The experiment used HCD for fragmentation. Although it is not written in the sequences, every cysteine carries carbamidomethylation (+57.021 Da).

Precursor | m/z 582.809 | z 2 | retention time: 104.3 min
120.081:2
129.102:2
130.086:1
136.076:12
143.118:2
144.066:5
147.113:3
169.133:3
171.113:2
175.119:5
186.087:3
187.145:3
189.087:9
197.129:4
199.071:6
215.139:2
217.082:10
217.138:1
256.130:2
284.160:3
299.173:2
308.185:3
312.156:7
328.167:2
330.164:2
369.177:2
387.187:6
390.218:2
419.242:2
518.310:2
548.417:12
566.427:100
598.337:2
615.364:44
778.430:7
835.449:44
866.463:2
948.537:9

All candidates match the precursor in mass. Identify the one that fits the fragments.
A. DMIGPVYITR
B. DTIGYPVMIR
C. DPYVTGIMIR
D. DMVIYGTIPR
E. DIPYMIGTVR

B
Matched b and y ions: 1 for A, 11 for B, 2 for C, 1 for D and 1 for E.

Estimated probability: 0.99
Identified fragments:
835.449  y7
615.364  y5
136.076  Imm-Y
217.082  b2
189.087  a2
948.537  y8
778.430  y6
312.156  b3-H2O
387.187  b4
199.071  b2-H2O
175.119  y1
197.129  int PV
308.185  y5^2+
187.145  int TI-CO
169.133  int PV-CO
598.337  y5-NH3
369.177  b4-H2O
330.164  b3
171.113  int IG
419.242  y3
518.310  y4
143.118  int IG-CO
328.167  int PVM
215.139  int TI